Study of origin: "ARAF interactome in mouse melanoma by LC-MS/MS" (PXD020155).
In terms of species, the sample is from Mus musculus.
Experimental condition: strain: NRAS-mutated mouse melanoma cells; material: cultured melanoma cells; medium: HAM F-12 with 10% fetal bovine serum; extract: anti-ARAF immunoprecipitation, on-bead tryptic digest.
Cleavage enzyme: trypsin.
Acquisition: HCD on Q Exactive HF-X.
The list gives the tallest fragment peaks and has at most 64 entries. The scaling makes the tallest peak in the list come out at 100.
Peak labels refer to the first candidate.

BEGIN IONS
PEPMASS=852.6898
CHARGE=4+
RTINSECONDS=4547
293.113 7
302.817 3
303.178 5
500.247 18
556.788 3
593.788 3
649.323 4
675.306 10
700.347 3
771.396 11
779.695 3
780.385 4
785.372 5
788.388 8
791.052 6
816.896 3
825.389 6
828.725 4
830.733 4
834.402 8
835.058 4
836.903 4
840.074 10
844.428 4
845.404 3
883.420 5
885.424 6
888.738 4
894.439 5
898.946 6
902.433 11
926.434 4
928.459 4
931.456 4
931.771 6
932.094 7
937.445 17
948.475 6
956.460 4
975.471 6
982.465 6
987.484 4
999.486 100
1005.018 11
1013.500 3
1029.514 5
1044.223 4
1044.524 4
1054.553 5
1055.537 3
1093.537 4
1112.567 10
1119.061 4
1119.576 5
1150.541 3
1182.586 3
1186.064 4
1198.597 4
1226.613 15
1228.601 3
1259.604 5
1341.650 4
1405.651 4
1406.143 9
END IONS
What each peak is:
- y15++, 898.946
- y16++ +V, 948.475
- y17++ +I, 1005.018
- y19++ +EV, 1119.061
- b19++, 1054.553
Candidate: TVNELQNLTSAEVIVPRDQTPDENEEVIVR
Estimated confidence: 0.60
Competing matches: none of these, probability 0.40
Precursor neutral mass: 3406.730 Da